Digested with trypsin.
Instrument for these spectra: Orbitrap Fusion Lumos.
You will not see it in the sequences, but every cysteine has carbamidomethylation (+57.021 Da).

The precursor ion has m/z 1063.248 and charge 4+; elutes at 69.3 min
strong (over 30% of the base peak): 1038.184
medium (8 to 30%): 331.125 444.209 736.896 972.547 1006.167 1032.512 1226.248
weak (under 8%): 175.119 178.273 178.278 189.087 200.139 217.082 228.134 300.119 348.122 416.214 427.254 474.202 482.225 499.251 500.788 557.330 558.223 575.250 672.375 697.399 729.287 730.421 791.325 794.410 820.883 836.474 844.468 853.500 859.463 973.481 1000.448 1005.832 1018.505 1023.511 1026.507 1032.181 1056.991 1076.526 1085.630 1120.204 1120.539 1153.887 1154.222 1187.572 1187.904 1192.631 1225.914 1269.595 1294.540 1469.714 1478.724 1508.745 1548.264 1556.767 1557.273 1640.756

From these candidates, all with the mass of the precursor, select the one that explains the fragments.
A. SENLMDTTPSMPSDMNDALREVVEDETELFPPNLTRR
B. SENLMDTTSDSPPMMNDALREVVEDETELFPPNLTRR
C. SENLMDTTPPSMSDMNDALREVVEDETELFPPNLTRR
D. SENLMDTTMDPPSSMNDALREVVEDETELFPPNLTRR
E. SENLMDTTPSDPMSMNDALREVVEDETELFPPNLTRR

Answer: D (SENLMDTTMDPPSSMNDALREVVEDETELFPPNLTRR). Totals of matched b and y ions: 19 for A, 19 for B, 20 for C, 24 for D and 19 for E.

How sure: 99%
Assignments: 175.119 y1; 853.500 y7; 427.254 y7^2; 500.788 y8^2; 557.330 y9^2; 672.375 y11^2; 736.896 y12^2; 794.410 y13^2; 1192.631 y20^2; 973.481 y25^3; 1005.832 y26^3; 1556.767 y27^2; 1038.184 y27^3; 1076.526 y28^3; 1120.204 y29^3; 1153.887 y30^3; 1187.572 y31^3; 1225.914 y32^3; 1269.595 y33^3; 217.082 b2; 331.125 b3; 444.209 b4; 575.250 b5; 791.325 b7; 836.474 y7-17; 1548.264 y27-17^2; 558.223 b5-17; 189.087 a2; 416.214 a4; 200.139 NL-28 internal; 228.134 NL internal; 348.122 MDT internal; 474.202 NLMD internal; 1006.167 y26^3 iso1; 1120.539 y29^3 iso1; 1154.222 y30^3 iso1; 1187.904 y31^3 iso1; 1226.248 y32^3 iso1; 1557.273 y27^2 iso1